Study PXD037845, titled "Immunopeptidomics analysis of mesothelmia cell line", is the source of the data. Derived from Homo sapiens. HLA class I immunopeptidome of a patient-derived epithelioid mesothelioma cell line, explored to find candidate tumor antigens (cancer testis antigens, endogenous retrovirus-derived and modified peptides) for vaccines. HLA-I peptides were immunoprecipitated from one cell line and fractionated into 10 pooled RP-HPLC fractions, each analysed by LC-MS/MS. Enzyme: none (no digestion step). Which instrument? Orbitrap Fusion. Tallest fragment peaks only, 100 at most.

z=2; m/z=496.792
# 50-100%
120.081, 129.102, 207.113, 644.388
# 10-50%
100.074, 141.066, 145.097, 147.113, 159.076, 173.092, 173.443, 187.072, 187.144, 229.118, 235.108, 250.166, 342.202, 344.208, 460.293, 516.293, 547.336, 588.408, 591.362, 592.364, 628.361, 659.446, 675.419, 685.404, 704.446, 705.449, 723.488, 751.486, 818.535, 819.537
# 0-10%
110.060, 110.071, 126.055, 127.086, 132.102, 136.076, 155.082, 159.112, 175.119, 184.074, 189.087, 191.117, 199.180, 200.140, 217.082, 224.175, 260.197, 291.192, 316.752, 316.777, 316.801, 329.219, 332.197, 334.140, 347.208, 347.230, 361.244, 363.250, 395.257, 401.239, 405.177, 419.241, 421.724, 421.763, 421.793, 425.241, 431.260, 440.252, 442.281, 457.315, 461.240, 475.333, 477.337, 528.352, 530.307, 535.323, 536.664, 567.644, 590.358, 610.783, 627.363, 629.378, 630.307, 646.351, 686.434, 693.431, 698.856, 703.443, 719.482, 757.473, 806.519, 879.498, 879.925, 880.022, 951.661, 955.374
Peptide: GEFAKLSKI
Certainty: 0.85
Modified residues: none; Theoretical neutral mass: 991.5702 Da; Intensity explained: 14%; Bond coverage: 6 of 8; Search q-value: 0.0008; Protein: Structural maintenance of chromosomes protein 5 (SMC5, Q8IY18); Location: 185-193; Organism: Homo sapiens
Annotation: 120.08 -> imm. F, 132.10 -> y(1), 159.08 -> a(2), 187.07 -> b(2), 260.20 -> y(2), 329.22 -> y(3)-18, 334.14 -> b(3), 347.23 -> y(3), 405.18 -> b(4), 588.41 -> y(5), 646.35 -> b(6), 659.45 -> y(6), 806.52 -> y(7)